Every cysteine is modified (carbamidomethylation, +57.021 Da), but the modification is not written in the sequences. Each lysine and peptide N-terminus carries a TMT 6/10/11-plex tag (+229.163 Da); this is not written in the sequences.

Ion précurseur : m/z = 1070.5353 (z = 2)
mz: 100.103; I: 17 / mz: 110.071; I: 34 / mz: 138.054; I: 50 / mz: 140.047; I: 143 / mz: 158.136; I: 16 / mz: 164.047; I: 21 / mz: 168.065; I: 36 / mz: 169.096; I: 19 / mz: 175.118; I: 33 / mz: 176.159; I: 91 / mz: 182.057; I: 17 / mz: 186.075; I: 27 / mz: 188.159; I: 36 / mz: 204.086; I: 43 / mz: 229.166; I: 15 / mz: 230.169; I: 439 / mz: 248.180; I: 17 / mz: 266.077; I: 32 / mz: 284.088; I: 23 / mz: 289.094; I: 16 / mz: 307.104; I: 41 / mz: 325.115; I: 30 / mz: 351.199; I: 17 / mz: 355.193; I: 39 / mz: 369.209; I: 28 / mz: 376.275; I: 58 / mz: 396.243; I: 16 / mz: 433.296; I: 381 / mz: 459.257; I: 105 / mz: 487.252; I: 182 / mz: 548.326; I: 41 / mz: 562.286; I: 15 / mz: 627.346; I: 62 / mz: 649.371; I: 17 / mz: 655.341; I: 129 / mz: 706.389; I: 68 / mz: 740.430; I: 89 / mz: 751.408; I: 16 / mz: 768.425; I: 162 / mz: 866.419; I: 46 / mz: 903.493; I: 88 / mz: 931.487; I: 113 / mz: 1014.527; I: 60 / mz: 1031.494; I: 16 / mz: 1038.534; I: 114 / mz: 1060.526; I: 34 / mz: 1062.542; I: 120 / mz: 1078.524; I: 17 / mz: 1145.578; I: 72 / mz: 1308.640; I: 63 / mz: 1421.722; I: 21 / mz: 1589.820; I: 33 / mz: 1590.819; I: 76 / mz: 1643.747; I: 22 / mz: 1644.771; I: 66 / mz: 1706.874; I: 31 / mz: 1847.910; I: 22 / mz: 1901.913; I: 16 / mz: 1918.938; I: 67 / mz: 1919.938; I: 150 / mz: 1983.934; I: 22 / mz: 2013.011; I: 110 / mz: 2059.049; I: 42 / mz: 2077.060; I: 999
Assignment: PCPAIYM[+15.9949]PVCGTDGK - fairly confident, 95%
Calculated monoisotopic mass: 2139.0568 Da
Share of listed intensity explained: 49%
Backbone bonds with an ion: 11 of 14
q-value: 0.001
Species: Nematostella vectensis
Stretches of unproven order: P1-C2, P3-A4, P8-V9
Fragment ions:
mz: 100.103; I: 17; label: none / mz: 110.071; I: 34; label: none / mz: 138.054; I: 50; label: none / mz: 140.047; I: 143; label: none / mz: 158.136; I: 16; label: none / mz: 164.047; I: 21; label: none / mz: 168.065; I: 36; label: none / mz: 169.096; I: 19; label: none / mz: 175.118; I: 33; label: none / mz: 176.159; I: 91; label: none / mz: 182.057; I: 17; label: none / mz: 186.075; I: 27; label: none / mz: 188.159; I: 36; label: none / mz: 204.086; I: 43; label: none / mz: 229.166; I: 15; label: none / mz: 230.169; I: 439; label: tag ion / mz: 248.180; I: 17; label: none / mz: 266.077; I: 32; label: none / mz: 284.088; I: 23; label: none / mz: 289.094; I: 16; label: none / mz: 307.104; I: 41; label: none / mz: 325.115; I: 30; label: none / mz: 351.199; I: 17; label: none / mz: 355.193; I: 39; label: none / mz: 369.209; I: 28; label: none / mz: 376.275; I: 58; label: y(1) / mz: 396.243; I: 16; label: none / mz: 433.296; I: 381; label: y(2) / mz: 459.257; I: 105; label: a(2) / mz: 487.252; I: 182; label: b(2) / mz: 548.326; I: 41; label: y(3) / mz: 562.286; I: 15; label: none / mz: 627.346; I: 62; label: a(4) / mz: 649.371; I: 17; label: y(4) / mz: 655.341; I: 129; label: b(4) / mz: 706.389; I: 68; label: y(5) / mz: 740.430; I: 89; label: a(5) / mz: 751.408; I: 16; label: none / mz: 768.425; I: 162; label: b(5) / mz: 866.419; I: 46; label: y(6) / mz: 903.493; I: 88; label: a(6) / mz: 931.487; I: 113; label: b(6) / mz: 1014.527; I: 60; label: b(7)-64 / mz: 1031.494; I: 16; label: none / mz: 1038.534; I: 114; label: p-64(2+) / mz: 1060.526; I: 34; label: none / mz: 1062.542; I: 120; label: y(8) / mz: 1078.524; I: 17; label: b(7) / mz: 1145.578; I: 72; label: y(9)-64 / mz: 1308.640; I: 63; label: y(10)-64 / mz: 1421.722; I: 21; label: y(11)-64 / mz: 1589.820; I: 33; label: y(13)-64 / mz: 1590.819; I: 76; label: none / mz: 1643.747; I: 22; label: none / mz: 1644.771; I: 66; label: none / mz: 1706.874; I: 31; label: none / mz: 1847.910; I: 22; label: none / mz: 1901.913; I: 16; label: none / mz: 1918.938; I: 67; label: none / mz: 1919.938; I: 150; label: none / mz: 1983.934; I: 22; label: none / mz: 2013.011; I: 110; label: none / mz: 2059.049; I: 42; label: none / mz: 2077.060; I: 999; label: none

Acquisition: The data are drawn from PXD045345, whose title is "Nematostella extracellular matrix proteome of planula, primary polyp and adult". Sample origin: Nematostella vectensis. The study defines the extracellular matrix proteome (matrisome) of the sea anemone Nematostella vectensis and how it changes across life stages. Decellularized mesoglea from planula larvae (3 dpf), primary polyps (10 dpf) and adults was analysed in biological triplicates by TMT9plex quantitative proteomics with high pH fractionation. Sample details: material: decellularized mesoglea (extracellular matrix). Digestion of the proteins employed trypsin. The instrument used was Q Exactive.